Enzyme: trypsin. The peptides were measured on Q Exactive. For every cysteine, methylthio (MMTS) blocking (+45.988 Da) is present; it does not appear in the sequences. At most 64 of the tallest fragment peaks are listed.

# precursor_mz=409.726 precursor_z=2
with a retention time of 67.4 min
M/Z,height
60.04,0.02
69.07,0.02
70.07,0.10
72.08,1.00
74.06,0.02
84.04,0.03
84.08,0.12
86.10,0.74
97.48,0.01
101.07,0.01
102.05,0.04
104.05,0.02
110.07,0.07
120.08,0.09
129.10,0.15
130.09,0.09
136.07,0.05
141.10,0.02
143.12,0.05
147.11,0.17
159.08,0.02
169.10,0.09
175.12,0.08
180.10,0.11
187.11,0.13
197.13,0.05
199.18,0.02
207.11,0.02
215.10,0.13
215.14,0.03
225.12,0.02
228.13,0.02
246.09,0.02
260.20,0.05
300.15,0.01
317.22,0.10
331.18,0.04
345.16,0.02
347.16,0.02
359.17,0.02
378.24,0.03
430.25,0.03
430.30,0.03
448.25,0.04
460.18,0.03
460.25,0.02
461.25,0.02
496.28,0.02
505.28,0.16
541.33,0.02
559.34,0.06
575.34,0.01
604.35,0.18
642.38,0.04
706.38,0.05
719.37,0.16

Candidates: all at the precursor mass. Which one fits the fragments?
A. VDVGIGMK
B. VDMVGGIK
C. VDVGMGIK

Option: C; peptide: VDVGMGIK. Number of matched b and y ions: 6 for A, 6 for B and 8 for C.

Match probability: 99%
Ions assigned: y1 147.11, y2 260.20, y3 317.22, y4 448.25, y5 505.28, y6 604.35, y7 719.37, b2 215.10, y1-18 129.10, y1-17 130.09, y4-18 430.25, a2 187.11, internal-GMG 246.09, internal-VGMG 345.16, internal-GMGI 359.17, V immonium 72.08, K-17 immonium 84.08, L/I immonium 86.10, M immonium 104.05